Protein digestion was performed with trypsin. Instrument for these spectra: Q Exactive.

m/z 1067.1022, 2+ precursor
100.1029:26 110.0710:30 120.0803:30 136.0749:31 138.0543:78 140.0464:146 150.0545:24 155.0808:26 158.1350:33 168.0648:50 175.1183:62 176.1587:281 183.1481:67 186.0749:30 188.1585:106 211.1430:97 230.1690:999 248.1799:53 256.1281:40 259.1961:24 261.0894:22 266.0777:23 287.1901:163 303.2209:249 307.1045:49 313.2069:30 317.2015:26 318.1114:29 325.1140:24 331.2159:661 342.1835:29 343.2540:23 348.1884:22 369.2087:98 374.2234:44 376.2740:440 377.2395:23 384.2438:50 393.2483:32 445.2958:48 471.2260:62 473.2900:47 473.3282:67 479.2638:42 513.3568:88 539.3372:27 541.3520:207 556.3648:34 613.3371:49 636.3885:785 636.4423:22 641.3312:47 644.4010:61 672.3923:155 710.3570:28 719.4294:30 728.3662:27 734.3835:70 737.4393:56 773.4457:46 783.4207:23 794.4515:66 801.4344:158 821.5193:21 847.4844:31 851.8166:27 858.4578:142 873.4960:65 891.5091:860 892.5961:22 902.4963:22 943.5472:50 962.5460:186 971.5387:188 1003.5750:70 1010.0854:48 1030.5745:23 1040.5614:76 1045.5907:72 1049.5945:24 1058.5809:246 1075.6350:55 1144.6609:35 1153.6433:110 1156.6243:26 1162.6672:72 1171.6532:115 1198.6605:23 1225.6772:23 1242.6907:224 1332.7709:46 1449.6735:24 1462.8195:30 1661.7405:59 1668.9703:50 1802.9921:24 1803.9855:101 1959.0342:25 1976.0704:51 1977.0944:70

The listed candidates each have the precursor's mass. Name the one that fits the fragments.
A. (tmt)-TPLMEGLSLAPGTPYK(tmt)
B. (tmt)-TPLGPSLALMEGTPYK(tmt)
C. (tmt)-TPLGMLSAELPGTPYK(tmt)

Answer: A ((tmt)-TPLMEGLSLAPGTPYK(tmt)).

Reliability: 99%
Fragment assignments: imm Y (136.0749), internal PG (155.0808), internal PL-CO (183.1481), internal PL (211.1430), tag ion (230.1690), internal PGT (256.1281), internal ME (261.0894), a1 (303.2209), internal MEG (318.1114), b1 (331.2159), internal PLM (342.1835), internal SLAP (369.2087), y1 (376.2740), internal PLME (471.2260), a3 (513.3568), y2 (539.3372), b3 (541.3520), y3 (636.3885), internal PLMEGL (641.3312), a4 (644.4010), b4 (672.3923), y4-H2O (719.4294), y4 (737.4393), b5-H2O (783.4207), y5 (794.4515), b5 (801.4344), b6 (858.4578), y6-H2O (873.4960), y6 (891.5091), a7 (943.5472), y7 (962.5460), b7 (971.5387), b8-H2O (1040.5614), y8 (1075.6350), y9-H2O (1144.6609), b9-H2O (1153.6433), y9 (1162.6672), b9 (1171.6532), b10 (1242.6907), y11 (1332.7709), y15 (1802.9921)